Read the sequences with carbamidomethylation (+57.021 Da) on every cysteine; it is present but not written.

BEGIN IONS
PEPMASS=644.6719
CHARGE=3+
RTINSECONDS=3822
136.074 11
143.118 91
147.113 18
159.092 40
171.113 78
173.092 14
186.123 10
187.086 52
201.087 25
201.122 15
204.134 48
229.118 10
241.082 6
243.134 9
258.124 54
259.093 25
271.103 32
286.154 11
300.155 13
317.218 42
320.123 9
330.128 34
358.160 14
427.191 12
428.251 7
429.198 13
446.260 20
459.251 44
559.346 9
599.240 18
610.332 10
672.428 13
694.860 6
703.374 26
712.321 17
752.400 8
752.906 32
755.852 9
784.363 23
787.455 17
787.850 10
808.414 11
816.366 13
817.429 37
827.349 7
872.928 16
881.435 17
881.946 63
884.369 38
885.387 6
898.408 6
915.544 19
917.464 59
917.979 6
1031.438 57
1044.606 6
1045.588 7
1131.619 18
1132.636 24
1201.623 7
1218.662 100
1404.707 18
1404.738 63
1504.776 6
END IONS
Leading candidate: VAEEVWSSEKDLLELGK (99%)
Mods: none
Calculated monoisotopic mass: 1930.9888 Da
Error: +2.6 ppm
Share of listed intensity explained: 53%
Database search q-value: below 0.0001
Organism: Sordaria macrospora
Measured neutral mass: 1930.994 Da
Residues the ladder does not order: V1-A2, S8-E9
Annotation: {"a2": 143.12, "y1": 147.11, "immonium W": 159.09, "b2": 171.11, "internal AE-28": 173.09, "y2-18": 186.12, "internal AE": 201.09, "internal EV-28": 201.12, "y2": 204.13, "internal EV": 229.12, "internal EE-18": 241.08, "internal LE": 243.13, "internal EE": 259.09, "internal VW": 286.15, "b3": 300.16, "y3": 317.22, "internal AEE": 330.13, "internal EEV": 358.16, "y4-18": 428.25, "b4": 429.20, "y4": 446.26, "y5": 559.35, "y6": 672.43, "y13^2": 752.40, "y7": 787.46, "y14-17^2": 808.41, "y15-17^2": 872.93, "y8": 915.54, "y10": 1131.62, "y11-17": 1201.62, "y11": 1218.66, "y12": 1404.74}

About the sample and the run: Source species: Sordaria macrospora. Sample details: strain: R19027 (wild type); genotype: wild type; genome: PRJNA391581; material: mycelium; time: 7 days; medium: BMM liquid medium; method: trypsin digestion, pH 8. Enzyme used for proteolysis: trypsin.